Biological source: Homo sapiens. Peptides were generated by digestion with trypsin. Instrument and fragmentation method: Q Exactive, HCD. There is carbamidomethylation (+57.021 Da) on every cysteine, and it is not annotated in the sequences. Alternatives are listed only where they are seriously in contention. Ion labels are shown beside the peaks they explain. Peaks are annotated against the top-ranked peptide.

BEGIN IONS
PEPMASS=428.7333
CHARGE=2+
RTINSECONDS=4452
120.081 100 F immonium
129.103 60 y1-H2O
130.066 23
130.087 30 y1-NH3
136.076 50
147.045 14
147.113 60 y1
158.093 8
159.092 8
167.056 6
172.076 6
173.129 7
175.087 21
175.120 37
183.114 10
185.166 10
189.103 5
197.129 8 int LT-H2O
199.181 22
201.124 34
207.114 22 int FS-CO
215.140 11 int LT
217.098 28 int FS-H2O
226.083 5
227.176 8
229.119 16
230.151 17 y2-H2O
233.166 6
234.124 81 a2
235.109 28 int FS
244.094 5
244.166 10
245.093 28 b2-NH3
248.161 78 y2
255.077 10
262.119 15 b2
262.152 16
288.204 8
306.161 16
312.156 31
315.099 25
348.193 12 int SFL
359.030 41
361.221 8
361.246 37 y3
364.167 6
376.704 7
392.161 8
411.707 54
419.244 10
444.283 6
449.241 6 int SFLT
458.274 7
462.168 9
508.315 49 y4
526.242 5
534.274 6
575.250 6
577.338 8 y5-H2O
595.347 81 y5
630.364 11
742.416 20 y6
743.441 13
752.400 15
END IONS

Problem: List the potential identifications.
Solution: {"NFSFLTK": "confident"}

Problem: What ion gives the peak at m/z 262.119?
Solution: The signal at m/z 262.119 is annotated b2: the first 2 residues (NF), charge 1+.

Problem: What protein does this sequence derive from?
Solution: Chromodomain-helicase-DNA-binding protein 6 (CHD6, Q8TD26), residues 718 to 724.

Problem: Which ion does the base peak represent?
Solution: The m/z 120.081 peak is F immonium, meaning the immonium ion of phenylalanine.

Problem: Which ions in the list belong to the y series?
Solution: y1, y2, y3, y4, y5 and y6.